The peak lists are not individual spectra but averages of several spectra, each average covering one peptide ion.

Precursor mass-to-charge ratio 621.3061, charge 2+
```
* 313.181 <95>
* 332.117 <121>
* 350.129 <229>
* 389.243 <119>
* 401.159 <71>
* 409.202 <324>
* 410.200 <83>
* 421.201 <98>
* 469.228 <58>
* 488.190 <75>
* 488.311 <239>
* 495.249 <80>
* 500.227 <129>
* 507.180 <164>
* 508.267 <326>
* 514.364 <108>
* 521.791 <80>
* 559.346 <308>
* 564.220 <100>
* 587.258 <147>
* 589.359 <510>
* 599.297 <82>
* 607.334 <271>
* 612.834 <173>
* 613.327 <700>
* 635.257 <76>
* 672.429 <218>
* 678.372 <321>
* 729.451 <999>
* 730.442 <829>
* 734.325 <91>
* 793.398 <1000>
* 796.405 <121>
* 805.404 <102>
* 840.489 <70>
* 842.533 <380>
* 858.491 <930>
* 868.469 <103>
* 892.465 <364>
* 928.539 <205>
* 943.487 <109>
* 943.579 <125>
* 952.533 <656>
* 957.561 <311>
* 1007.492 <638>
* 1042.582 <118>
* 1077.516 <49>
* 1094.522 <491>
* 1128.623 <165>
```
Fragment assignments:
mz,ion
409.202,y3 +FDK
508.267,y4 +V
607.334,y5 +V
678.372,y6 +A
793.398,y7 +D
892.465,y8 +V
1007.492,y9 +D
1094.522,y10 +S
350.129,b3 +FSD
564.220,b5 +VD
635.257,b6 +A
734.325,b7 +V
495.249,y9-H2O++
332.117,b3-H2O
401.159,internal-DVDA
410.200,y3 isotope
Likeliest peptide: FSDVDAVVFDK - secure, 99%
Modified residues: none
Intensity explained: 35%
Order not fixed by the main ion series: F9-K11

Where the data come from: The sample under study is from Zea mays. The fragmentation method was CID.